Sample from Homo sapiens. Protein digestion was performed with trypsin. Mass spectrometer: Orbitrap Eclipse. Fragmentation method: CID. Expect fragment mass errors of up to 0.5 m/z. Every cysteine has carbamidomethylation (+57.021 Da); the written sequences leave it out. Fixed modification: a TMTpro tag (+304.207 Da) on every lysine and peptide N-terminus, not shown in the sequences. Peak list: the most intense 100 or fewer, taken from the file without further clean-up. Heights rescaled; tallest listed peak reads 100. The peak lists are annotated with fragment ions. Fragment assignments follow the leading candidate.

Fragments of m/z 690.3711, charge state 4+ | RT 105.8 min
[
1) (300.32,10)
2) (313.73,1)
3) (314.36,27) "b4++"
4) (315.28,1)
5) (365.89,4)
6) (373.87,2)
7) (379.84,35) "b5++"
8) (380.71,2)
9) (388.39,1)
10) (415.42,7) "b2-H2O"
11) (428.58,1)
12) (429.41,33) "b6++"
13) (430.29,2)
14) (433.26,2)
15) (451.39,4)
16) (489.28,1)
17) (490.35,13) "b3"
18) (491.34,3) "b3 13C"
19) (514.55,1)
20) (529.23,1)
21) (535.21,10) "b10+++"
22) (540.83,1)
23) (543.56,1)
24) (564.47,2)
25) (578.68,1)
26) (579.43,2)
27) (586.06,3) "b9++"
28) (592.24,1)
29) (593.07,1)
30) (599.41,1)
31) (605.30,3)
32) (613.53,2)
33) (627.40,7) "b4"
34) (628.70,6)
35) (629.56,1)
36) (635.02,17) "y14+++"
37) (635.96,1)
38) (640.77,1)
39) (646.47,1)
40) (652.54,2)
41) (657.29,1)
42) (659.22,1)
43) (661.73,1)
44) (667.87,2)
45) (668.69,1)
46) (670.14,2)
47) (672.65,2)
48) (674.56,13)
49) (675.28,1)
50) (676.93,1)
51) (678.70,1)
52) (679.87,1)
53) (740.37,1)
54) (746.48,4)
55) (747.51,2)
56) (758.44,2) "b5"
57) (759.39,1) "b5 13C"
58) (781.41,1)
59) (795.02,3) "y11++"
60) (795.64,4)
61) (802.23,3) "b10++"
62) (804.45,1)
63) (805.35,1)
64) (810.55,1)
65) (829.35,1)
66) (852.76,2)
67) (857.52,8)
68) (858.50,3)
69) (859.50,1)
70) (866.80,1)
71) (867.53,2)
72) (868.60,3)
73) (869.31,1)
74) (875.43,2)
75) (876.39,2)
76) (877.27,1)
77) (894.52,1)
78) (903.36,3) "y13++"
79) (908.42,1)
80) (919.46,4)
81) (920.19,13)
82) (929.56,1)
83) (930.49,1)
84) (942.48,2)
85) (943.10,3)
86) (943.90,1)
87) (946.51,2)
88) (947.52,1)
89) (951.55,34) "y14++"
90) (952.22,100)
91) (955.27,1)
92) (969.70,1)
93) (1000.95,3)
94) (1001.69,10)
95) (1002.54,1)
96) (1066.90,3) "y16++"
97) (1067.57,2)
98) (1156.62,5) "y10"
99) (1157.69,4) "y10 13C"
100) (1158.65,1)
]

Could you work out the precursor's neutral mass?
Subtract 1.00728 from the m/z and multiply the result by 4: 2757.455 Da.

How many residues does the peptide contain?
Length: 20 residues.

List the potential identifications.
GAGHMVPTDKPLAAFTM(ox)FSR
Certainty: 0.99

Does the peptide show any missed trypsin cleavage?
No missed sites.

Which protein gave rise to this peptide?
Lysosomal protective protein (CTSA, P10619), residues 454 to 473.

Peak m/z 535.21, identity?
What appears at m/z 535.21 is b10+++, namely the first 10 residues (GAGHMVPTDK), charge 3+.